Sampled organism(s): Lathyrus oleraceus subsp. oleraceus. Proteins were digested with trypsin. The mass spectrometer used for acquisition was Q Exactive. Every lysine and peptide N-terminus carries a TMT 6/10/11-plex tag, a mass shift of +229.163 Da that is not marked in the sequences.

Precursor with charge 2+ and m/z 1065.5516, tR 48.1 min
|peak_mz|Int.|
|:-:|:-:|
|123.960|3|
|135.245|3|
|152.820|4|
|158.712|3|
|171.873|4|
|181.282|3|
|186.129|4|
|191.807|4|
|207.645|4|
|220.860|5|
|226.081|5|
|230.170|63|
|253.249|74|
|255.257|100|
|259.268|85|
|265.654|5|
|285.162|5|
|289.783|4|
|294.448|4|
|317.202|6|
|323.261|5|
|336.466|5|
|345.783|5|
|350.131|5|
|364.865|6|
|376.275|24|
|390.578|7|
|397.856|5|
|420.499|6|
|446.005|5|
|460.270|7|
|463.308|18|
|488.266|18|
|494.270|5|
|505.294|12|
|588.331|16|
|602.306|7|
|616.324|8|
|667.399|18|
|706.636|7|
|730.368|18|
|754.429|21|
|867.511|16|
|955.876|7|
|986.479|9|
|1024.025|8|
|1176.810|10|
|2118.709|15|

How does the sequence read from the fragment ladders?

For the precursor at m/z 1065.5516 in charge state 2+, the neutral mass is 2129.089 Da.

Beginning at water plus a proton (19.018), read the y ions from the C-terminus:
y1 376.275: +357.257 = K(+229.16)
y2 463.308: +87.033 = S
y4 667.399: +204.091 = a gap that may be F + G (this step gives no order)
y5 754.429: +87.030 = S
y6 867.511: +113.082 = L/I
Interval from the last y ion to the full peptide (MH+): 1262.58 = an open gap

b series, read from the N-terminus, beginning at a proton (1.007):
b1 317.202: +316.195 = S with the terminal +229.16
b3 488.266: +171.064 = a gap that may be G + N (this step gives no order)
b4 616.324: +128.058 = Q
b5 730.368: +114.044 = N
b7 986.479: +256.111 = tentatively Q + Q

b 986.479 plus y 867.511 differs from the neutral mass plus two protons by 277.11 = a gap that may be N + Y (this step gives no order)

Reading, N- to C-terminus: S<171.064>QN<256.111><277.11>LS<204.091>SK (unresolved stretches are given as masses). L = Leu or Ile.

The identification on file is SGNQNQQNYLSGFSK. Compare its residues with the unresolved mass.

Gap 171.064 -> GN (171.064)
Gap 256.111 -> QQ (256.117)
Gap 277.11 -> NY (277.106)
Gap 204.091 -> GF (204.090)
Total: 2129.091 Da calculated, 2129.089 Da from the precursor.

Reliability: 99%
Explained peaks: [(230.170, "whole tag"), (317.202, "b1+"), (376.275, "y1+"), (460.270, "a3+"), (463.308, "y2+"), (488.266, "b3+"), (588.331, "a4+"), (616.324, "b4+"), (667.399, "y4+"), (730.368, "b5+"), (754.429, "y5+"), (867.511, "y6+"), (986.479, "b7+")]